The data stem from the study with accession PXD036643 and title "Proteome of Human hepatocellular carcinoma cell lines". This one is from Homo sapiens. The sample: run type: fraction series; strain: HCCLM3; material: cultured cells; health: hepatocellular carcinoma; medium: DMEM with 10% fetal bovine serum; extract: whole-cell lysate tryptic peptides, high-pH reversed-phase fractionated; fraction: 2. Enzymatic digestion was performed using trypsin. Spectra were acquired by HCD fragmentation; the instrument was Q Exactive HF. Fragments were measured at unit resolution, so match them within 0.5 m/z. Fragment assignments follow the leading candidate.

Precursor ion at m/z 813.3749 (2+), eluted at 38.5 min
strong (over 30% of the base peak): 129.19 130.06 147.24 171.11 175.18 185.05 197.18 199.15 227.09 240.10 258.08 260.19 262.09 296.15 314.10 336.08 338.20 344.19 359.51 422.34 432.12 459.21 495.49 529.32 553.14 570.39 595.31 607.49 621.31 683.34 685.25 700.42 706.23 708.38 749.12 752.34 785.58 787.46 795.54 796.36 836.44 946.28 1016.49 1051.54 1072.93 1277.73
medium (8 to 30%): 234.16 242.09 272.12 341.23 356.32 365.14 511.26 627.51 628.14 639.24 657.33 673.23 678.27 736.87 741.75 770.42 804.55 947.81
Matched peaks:
| m/z | ion |
|---|---|
| 147.24 | y1 |
| 260.19 | y2 |
| 432.12 | y4 |
| 595.31 | y5 |
| 708.38 | y6 |
| 836.44 | y7 |
| 1051.54 | y9 |
| 1277.73 | y11 |
| 639.24 | y11++ |
| 262.09 | b2 |
| 242.09 | y2-H2O |
| 234.16 | a2 |
| 804.55 | parent-H2O++ |
Putative peptide: TC[Carbamidomethyl]SPESQQIYGDIK (almost certain, 99%)
Elemental formula: C68H108N18O26S
Calculated mass: 1624.7403 Da
Precursor error: -3.1 ppm
Explained intensity: 26%
Backbone bonds with an ion: 9 of 13
Protein match: FLYWCH-type zinc finger-containing protein 1 (FLYWCH1, Q4VC44)
Position in protein: 694-707
Precursor neutral mass: 1624.735 Da
Order not shown by the fragments: T1-C2, P4-E5, S6-Q7, G11-D12